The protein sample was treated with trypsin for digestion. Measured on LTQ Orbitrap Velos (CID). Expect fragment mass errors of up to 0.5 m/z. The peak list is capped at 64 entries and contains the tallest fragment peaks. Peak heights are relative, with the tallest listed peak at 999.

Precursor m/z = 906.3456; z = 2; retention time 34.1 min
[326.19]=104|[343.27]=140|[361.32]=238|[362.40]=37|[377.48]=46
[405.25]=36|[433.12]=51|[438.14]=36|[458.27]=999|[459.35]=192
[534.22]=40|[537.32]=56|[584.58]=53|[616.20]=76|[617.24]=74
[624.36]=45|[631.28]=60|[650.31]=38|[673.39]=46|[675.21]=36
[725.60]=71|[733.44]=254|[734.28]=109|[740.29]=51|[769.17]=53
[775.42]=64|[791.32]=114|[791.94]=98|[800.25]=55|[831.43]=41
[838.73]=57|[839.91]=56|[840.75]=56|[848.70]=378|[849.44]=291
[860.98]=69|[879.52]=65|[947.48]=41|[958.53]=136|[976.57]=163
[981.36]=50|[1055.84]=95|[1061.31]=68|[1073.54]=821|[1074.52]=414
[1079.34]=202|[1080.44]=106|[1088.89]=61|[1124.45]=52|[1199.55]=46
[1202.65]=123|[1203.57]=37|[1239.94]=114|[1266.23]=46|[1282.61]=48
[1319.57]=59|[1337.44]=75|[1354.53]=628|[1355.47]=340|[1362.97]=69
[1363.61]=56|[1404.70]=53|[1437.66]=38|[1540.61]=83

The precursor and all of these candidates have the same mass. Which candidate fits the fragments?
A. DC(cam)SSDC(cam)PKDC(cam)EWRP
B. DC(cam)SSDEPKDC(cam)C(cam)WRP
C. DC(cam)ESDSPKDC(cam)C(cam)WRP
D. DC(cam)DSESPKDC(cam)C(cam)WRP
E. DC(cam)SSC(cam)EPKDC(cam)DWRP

Candidate E: DC(cam)SSC(cam)EPKDC(cam)DWRP. Matching the b and y ions to the spectrum gives 8 for A, 9 for B, 7 for C, 6 for D and 13 for E.

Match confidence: firm, 99%
Interpreted peaks: 458.27 -> y3+, 459.35 -> y3+ M+1, 537.32 -> y8++, 725.60 -> y11++, 733.44 -> y5+, 734.28 -> y5+ M+1, 831.43 -> y6-NH3+, 848.70 -> y13++ or b13++, 947.48 -> b8-NH3+, 958.53 -> y7-H2O+, 976.57 -> y7+, 1073.54 -> y8+, 1074.52 -> y8+ M+1, 1079.34 -> b9+, 1080.44 -> b9+ M+1, 1202.65 -> y9+, 1203.57 -> y9+ M+1, 1337.44 -> b11-NH3+, 1354.53 -> b11+, 1355.47 -> b11+ M+1, 1540.61 -> b12+